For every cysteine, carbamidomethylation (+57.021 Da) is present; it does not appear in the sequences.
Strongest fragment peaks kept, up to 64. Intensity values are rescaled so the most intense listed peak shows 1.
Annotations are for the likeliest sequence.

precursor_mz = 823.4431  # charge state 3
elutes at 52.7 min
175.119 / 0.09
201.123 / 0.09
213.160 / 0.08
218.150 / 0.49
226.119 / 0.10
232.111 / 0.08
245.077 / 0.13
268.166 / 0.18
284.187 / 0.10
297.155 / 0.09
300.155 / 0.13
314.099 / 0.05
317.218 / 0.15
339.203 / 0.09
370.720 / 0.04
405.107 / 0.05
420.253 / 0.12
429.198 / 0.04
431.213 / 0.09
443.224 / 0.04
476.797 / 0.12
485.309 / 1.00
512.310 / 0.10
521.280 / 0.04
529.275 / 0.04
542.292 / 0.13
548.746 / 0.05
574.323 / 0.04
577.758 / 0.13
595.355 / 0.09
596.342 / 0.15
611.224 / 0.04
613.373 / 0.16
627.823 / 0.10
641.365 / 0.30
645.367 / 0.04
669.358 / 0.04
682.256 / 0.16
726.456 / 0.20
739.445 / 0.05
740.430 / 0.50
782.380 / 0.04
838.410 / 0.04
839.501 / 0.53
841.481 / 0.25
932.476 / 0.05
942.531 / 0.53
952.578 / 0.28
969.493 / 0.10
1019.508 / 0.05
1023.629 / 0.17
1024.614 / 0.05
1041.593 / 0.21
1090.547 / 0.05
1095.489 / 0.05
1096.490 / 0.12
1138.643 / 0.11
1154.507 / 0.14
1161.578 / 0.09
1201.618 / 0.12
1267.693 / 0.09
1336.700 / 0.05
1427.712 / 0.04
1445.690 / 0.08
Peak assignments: 218.15: y2 +AK; 317.22: y3 +V; 485.31: y5 +PA; 613.37: y6 +Q; 726.46: y7 +L; 841.48: y8 +D; 942.53: y9 +T; 1041.59: y10 +V; 1201.62: y11 +C; 1445.69: y13 +DE; 443.22: b5; 542.29: b6 +V; 641.37: b7 +V; 740.43: b8 +V; 370.72: b8++; 839.50: b9 +V; 420.25: b9++; 952.58: b10 +L; 476.80: b10++; 1023.63: b11 +A; 512.31: b11++; 1138.64: b12 +D; 1267.69: b13 +E; 1427.71: b14 +C; 201.12: y2-NH3; 596.34: y6-NH3; 213.16: internal VL; 226.12: internal QP; 245.08: internal DE; 268.17: internal PAV; 297.16: internal QPA; 300.16: internal LAD; 339.20: internal LQP; 405.11: internal DEC; 429.20: internal LADE
Top hit: KAGADVVVVLADECVTDLQPAVAK - very high
Theoretical neutral mass: 2467.2992 Da
Intensity explained: 77%
Cleavages seen: 17 of 23
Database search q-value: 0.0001
Protein: 5'-nucleotidase family protein (MXAN_2470, Q1D9I3)
Position in protein: 235-258

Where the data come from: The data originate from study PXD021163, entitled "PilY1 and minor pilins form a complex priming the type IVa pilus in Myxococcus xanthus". The analysed material came from Myxococcus xanthus DK 1622. Sample details: strain: DK1622 derivative. Proteins were digested with trypsin. For these measurements the instrument was Q Exactive.